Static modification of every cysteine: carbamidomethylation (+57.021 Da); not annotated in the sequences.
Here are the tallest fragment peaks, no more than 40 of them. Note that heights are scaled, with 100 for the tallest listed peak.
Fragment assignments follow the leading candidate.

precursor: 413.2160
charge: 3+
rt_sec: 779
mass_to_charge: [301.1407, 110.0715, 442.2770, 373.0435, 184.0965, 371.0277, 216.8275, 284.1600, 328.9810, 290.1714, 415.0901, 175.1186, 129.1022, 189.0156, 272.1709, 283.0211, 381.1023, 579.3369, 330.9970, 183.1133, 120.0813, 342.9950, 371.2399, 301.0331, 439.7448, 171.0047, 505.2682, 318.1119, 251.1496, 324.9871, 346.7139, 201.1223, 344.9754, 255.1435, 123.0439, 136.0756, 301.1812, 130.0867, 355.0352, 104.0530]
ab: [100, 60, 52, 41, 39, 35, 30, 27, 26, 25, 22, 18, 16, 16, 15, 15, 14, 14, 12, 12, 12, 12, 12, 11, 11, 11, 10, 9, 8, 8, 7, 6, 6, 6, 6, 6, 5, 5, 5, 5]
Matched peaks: 104.0530 is imm M; 110.0715 is imm H; 175.1186 is y1; 201.1223 is a1; 255.1435 is y2-NH3; 272.1709 is y2; 290.1714 is y5 2+; 318.1119 is int MAD; 346.7139 is y6 2+; 371.2399 is y3; 439.7448 is y8 2+; 442.2770 is y4; 505.2682 is y9 2+; 579.3369 is y5
Sequence: K[Succinyl]MADLHAVPR, high, 99%
Modified residues: succinylation on K1
Formula: C53H88N16O16S
Error: -1.9 ppm
Explained intensity: 33%
Cleavages seen: 8 of 9
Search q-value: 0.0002
Source protein: Dihydropyrimidinase-related protein 3 (Dpysl3, Q62188)
Protein positions: 487-496
Taxon: Mus musculus
Neutral mass: 1236.626 Da

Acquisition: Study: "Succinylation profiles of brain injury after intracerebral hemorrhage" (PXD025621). This sample is of Mus musculus origin. The study asks how lysine succinylation of brain proteins changes after intracerebral hemorrhage in mice. Hemorrhage was induced by collagenase injection into the left striatum, with saline-injected sham controls. Brain tissue was taken 3 days later for label-free quantitative succinylproteomics, with three biological replicates per group. Recorded for this sample: strain: C57BL/6; material: brain tissue; treatment: sham (saline injection); time: 3 days after surgery; extract: succinyllysine-enriched peptides. The protease used was trypsin. Peptides were fragmented with HCD and the spectra were recorded on Q Exactive HF.